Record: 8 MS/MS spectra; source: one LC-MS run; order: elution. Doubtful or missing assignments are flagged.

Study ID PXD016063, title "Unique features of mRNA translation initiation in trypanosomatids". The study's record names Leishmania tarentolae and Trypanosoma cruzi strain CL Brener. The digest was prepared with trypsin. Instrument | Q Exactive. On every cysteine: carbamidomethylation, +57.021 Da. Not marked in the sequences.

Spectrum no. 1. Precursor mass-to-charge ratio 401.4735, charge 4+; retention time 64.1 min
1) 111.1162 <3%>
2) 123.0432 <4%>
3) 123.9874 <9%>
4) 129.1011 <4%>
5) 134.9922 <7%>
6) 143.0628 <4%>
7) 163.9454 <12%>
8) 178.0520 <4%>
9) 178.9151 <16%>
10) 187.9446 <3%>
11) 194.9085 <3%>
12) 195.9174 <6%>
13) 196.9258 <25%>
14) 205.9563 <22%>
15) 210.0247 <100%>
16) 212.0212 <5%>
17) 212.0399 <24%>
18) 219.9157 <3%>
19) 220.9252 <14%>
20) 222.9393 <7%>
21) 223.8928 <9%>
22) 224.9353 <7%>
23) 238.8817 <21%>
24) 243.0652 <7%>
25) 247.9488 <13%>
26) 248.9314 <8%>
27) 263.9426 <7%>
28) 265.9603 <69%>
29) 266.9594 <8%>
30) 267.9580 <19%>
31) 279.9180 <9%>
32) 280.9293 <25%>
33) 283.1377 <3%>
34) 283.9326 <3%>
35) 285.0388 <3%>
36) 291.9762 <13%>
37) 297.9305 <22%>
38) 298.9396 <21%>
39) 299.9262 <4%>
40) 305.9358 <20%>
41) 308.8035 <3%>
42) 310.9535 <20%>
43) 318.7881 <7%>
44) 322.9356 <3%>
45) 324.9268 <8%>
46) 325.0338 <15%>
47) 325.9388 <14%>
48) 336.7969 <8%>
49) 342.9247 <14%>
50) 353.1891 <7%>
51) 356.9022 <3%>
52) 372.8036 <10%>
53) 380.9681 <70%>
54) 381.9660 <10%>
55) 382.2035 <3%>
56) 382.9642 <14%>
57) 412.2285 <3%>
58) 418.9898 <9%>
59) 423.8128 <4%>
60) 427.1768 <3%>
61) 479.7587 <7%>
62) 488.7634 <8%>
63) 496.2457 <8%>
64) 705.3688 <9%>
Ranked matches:
  QATVNIGTIGHVAHGK - 60%
Explained peaks: 129.1011 (y1-H2O), 283.1377 (b3-H2O), 353.1891 (y7++), 382.2035 (b4-H2O), 412.2285 (y4), 479.7587 (y10-H2O++), 488.7634 (y10++), 496.2457 (b5-H2O), 705.3688 (y7)

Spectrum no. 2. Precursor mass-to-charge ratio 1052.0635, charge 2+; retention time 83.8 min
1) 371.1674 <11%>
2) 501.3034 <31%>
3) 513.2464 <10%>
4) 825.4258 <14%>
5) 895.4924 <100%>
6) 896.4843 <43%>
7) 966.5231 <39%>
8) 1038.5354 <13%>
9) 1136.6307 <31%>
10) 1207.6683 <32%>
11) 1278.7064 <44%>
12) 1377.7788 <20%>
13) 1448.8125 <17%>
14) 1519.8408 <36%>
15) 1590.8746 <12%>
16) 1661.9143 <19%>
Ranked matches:
  NQQAAAAAVAAAVAPPAEPEKK - 99%
Explained peaks: 371.1674 (b3), 501.3034 (y4), 513.2464 (b5), 825.4258 (b9), 895.4924 (y8), 966.5231 (y9), 1038.5354 (b12), 1136.6307 (y11), 1207.6683 (y12), 1278.7064 (y13), 1377.7788 (y14), 1448.8125 (y15), 1519.8408 (y16), 1590.8746 (y17), 1661.9143 (y18)

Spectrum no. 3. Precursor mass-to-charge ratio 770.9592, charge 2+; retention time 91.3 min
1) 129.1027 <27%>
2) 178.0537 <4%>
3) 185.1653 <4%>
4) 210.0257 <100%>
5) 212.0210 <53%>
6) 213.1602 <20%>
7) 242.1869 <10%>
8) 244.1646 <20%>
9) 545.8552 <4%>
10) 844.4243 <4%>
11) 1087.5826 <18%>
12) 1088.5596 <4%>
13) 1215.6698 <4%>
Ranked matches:
  VLLKPQYVDQIPK - 90%
Explained peaks: 129.1027 (y1-H2O), 185.1653 (a2), 213.1602 (b2), 244.1646 (y2), 1087.5826 (y9), 1215.6698 (y10)

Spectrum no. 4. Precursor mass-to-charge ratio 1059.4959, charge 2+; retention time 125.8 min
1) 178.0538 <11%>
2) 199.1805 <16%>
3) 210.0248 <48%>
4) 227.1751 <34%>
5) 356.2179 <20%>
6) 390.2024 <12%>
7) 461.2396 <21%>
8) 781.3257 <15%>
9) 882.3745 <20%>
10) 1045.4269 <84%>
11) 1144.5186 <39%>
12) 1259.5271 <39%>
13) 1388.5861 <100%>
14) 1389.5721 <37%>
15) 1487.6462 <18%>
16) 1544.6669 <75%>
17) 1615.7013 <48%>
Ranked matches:
  ILEFAGVEDVYTSSCGNTR - 99%
Explained peaks: 199.1805 (a2), 227.1751 (b2), 356.2179 (b3), 390.2024 (int LEF), 461.2396 (int LEFA), 781.3257 (y7), 882.3745 (y8), 1045.4269 (y9), 1144.5186 (y10), 1259.5271 (y11), 1388.5861 (y12), 1487.6462 (y13), 1544.6669 (y14), 1615.7013 (y15)

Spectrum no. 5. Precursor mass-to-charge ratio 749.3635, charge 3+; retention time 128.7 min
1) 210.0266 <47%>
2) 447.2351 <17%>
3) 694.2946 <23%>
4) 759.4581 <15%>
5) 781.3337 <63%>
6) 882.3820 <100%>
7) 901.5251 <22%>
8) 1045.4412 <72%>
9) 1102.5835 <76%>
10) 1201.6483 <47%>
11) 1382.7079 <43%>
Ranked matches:
  KILEFAGVEDVYTSSCGNTR - 90%
Explained peaks: 447.2351 (y4), 694.2946 (y6), 759.4581 (b7), 781.3337 (y7), 882.3820 (y8), 1045.4412 (y9), 1102.5835 (b10), 1201.6483 (b11)

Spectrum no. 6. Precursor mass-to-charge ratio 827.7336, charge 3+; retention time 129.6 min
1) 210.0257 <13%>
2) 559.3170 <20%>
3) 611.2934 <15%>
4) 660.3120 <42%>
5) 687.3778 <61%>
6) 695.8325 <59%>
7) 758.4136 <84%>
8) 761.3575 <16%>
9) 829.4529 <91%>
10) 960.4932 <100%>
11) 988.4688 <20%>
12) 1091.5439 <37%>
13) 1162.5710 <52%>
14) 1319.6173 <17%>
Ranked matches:
  VKADRDESSPYAAMMAAQDVVAR - 90%
Explained peaks: 559.3170 (y5), 660.3120 (b12++), 687.3778 (y6), 695.8325 (b13++), 758.4136 (y7), 761.3575 (b14++), 829.4529 (y8), 960.4932 (y9), 988.4688 (b9), 1162.5710 (y11), 1319.6173 (b12)

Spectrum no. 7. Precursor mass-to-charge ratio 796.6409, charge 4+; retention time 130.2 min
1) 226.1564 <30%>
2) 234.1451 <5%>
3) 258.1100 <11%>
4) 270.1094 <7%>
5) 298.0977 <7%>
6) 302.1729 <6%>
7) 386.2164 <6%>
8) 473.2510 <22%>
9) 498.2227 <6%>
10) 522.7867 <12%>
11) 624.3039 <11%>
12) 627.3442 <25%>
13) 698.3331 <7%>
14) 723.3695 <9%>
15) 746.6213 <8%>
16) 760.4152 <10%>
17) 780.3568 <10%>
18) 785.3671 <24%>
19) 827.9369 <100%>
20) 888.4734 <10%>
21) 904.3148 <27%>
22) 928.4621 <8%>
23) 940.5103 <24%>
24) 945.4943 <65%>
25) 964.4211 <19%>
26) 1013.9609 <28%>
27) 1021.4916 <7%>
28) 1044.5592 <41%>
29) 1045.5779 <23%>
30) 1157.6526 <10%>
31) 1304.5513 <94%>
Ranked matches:
  SLTVHCSPCFDPKPGDEVIVGQCRPLSK - 90%
Explained peaks: 226.1564 (int PK), 234.1451 (y2), 270.1094 (int PGD), 298.0977 (int HC), 302.1729 (b3), 473.2510 (y8++), 498.2227 (int PGDEV), 522.7867 (y9++), 624.3039 (int PKPGDE), 627.3442 (y17+++), 698.3331 (b6), 760.4152 (y6), 785.3671 (b7), 827.9369 (y15++), 888.4734 (y7), 928.4621 (y8-NH3), 940.5103 (y17++), 945.4943 (y8), 964.4211 (b17++), 1013.9609 (b18++), 1044.5592 (y9), 1157.6526 (y10), 1304.5513 (b11)

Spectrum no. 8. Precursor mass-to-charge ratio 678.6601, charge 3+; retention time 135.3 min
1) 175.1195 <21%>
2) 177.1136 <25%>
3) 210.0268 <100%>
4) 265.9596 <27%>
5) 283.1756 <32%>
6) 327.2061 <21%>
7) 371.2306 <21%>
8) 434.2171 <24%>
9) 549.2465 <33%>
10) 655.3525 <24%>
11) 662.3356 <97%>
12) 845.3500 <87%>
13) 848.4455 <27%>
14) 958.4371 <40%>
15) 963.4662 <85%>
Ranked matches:
  GHYTEGAELIDSVLDVCR - 90%
Explained peaks: 175.1195 (y1), 434.2171 (y3), 549.2465 (y4), 662.3356 (y5), 845.3500 (b8), 848.4455 (y7), 958.4371 (b9), 963.4662 (y8)